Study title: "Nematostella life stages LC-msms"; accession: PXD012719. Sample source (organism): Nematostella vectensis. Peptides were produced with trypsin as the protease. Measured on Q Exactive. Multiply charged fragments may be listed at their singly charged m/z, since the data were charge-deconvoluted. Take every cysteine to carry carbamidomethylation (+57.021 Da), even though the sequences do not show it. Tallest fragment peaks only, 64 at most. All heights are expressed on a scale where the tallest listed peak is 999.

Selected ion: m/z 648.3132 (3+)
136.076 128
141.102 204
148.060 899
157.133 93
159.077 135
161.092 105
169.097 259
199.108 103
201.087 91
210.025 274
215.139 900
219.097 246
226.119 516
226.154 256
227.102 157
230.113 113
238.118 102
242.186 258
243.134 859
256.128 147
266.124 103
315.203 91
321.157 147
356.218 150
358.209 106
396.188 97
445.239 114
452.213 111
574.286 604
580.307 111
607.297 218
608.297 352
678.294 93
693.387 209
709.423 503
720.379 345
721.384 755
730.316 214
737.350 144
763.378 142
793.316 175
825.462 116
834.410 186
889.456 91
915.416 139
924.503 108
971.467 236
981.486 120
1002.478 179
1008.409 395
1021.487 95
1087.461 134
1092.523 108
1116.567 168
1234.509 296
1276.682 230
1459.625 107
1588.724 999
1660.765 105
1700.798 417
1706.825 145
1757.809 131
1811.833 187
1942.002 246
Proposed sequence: LELKPQPESQDKDESAE, probability 0.99
PTMs: none
Formula: C81H131N21O34
Calculated mass: 1941.9167 Da
Precursor mass error: +0.5 ppm
Intensity explained: 38%
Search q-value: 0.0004
Protein: DUF985 domain-containing protein (NEMVEDRAFT_v1g192342, A7SQ90)
Residues: 165-181
Labelled peaks:
- y1, 148.06
- y2-H2O, 201.09
- a2, 215.14
- y2, 219.10
- b2, 243.13
- b3, 356.22
- internal PQPE, 452.21
- y6, 678.29
- b6, 709.42
- y13^2, 730.32
- y7, 793.32
- y16^2, 915.42
- y9, 1008.41
- y11, 1234.51
- y13, 1459.63
- y15, 1700.80
- b15-H2O, 1706.83
- y16-H2O, 1811.83